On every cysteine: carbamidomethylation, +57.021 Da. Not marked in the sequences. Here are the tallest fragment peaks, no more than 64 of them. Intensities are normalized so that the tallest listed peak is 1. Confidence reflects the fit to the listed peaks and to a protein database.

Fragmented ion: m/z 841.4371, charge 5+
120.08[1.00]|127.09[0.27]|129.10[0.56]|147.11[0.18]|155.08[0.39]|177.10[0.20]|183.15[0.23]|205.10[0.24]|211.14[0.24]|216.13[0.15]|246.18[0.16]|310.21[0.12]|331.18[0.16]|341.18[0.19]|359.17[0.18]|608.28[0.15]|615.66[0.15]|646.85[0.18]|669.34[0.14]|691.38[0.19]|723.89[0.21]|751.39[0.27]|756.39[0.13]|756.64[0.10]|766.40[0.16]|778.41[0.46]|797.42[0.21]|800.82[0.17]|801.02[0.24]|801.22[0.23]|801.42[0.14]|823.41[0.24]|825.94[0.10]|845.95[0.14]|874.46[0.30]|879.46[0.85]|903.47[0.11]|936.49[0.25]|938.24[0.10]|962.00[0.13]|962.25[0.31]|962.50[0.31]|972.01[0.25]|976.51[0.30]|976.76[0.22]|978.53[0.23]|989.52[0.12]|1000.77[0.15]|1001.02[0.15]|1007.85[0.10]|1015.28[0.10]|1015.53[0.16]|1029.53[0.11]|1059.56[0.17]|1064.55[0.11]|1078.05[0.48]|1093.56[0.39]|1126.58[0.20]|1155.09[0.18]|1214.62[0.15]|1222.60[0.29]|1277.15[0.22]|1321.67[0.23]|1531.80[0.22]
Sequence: FGPGPPCVSKPLVAKDPFGPPDAPDKPIVEDVTSNSMLVK
Confidence: 0.99
Molecular formula: C190H300N46O57S2; Precursor error: +1.4 ppm; Intensity explained: 72%; Organism: Homo sapiens
Assignments: 120.08 imm. F | 127.09 int(GP-CO) | 129.10 y1-H2O+ | 147.11 y1+ | 155.08 int(GP) | 177.10 a2+ | 183.15 int(PL-CO) | 205.10 b2+ | 211.14 int(PL) | 216.13 int(SK) | 246.18 y2+ | 310.21 int(PLV) | 331.18 a4+ | 341.18 int(KDP) | 359.17 b4+ | 608.28 int(PGPPCV) | 669.34 int(PPCVSK) | 691.38 y6+ | 751.39 y21+++ | 766.40 y14++ | 778.41 y7+ | 825.94 b16++ | 874.46 b17++ | 879.46 y8+ | 936.49 y17++ | 972.01 y18++ | 976.51 b19++ | 978.53 y9+ | 989.52 y28+++ | 1029.53 y19++ | 1059.56 y30+++ | 1064.55 b21-H2O++ | 1078.05 y20++ | 1093.56 y10+ | 1126.58 y21++ | 1155.09 y22++ | 1222.60 y11+ | 1277.15 y24++ | 1321.67 y12+ | 1531.80 y14+

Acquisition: Sample from Homo sapiens. Protein digestion was performed with trypsin. Instrument = Q Exactive; fragmentation = HCD.